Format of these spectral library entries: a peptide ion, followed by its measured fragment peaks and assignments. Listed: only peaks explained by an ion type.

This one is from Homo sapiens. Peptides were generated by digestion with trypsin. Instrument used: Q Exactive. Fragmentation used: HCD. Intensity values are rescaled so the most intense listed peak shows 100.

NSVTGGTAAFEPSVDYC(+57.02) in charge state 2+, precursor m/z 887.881
133.042 | 14 imm C(cam)
136.075 | 33 imm Y
159.075 | 4 TG internal
159.112 | 3 SV-CO internal
167.080 | 5 PS-H2O internal
179.047 | 100 y1
185.091 | 7 PS internal
187.107 | 3 SV internal
198.086 | 4 TGG-H2O internal
201.122 | 3 VT internal
202.081 | 6 b2
216.098 | 6 TGG internal
266.148 | 9 PSV-H2O internal
277.116 | 3 FE internal
283.138 | 6 b3-H2O
284.159 | 6 PSV internal
301.149 | 9 b3
302.131 | 7 SVD internal
342.110 | 41 y2
384.189 | 3 b4-H2O
399.185 | 39 PSVD internal
402.197 | 4 b4
439.128 | 4 y3-H2O
441.207 | 7 b5-H2O
457.136 | 11 y3
459.218 | 4 b5
562.248 | 15 PSVDY internal
599.275 | 4 b7-H2O
617.282 | 4 b7
670.312 | 8 b8-H2O
688.320 | 3 b8
722.277 | 5 y6-H2O
740.287 | 45 y6
742.337 | 6 b9-NH3
759.359 | 5 b9
869.338 | 3 y7
906.427 | 3 b10
1017.456 | 7 b11-H2O
1035.470 | 4 b11
Conf.: 0.99